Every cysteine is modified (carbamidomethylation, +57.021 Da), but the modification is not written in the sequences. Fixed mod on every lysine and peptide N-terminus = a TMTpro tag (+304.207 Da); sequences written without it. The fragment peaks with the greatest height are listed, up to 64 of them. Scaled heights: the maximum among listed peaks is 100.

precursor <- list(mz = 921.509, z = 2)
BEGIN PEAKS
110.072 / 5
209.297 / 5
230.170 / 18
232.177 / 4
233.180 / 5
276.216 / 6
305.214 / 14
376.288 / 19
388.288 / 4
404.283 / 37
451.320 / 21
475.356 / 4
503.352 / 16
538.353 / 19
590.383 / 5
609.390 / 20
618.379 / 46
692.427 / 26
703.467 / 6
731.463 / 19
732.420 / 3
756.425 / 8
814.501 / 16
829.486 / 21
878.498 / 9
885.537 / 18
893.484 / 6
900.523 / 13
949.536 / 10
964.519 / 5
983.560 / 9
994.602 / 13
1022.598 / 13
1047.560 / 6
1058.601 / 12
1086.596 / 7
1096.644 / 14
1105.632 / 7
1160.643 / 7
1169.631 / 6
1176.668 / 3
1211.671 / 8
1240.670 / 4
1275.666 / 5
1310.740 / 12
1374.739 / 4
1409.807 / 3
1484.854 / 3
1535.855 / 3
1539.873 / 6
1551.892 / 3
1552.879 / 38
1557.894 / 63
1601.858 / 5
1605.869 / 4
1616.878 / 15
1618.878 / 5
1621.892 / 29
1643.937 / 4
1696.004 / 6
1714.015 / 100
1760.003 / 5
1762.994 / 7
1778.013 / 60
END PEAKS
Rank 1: VVDLM(ox)AHM(ox)ASK
P(correct): 0.99
Calculated monoisotopic mass: 1841.0036 Da; Share of listed intensity explained: 48%; From protein: Glyceraldehyde-3-phosphate dehydrogenase (GAPDH, P04406); Protein positions: 324-334; Protein's organism: Homo sapiens; Precursor neutral mass: 1841.003 Da
Fragment matches:
451.320,y1
538.353,y2
609.390,y3
756.425,y4
893.484,y5
964.519,y6
404.283,b1
503.352,b2
618.379,b3
731.463,b4
878.498,b5
949.536,b6
1086.596,b7
692.427,y4-CH4SO
829.486,y5-CH4SO
900.523,y6-CH4SO
1047.560,y7-CH4SO
1160.643,y8-CH4SO
1275.666,y9-CH4SO
1374.739,y10-CH4SO
814.501,b5-CH4SO
885.537,b6-CH4SO
1022.598,b7-CH4SO
1169.631,b8-CH4SO
1240.670,b9-CH4SO
376.288,a1
475.356,a2
590.383,a3
703.467,a4
1058.601,a7
110.072,Imm-H
305.214,tag ion

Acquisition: The biological source of the sample is Homo sapiens. Peptides were generated by digestion with trypsin. The data come from Q Exactive HF-X. Where isotope peaks gave a fragment's charge, it was converted to its singly charged m/z.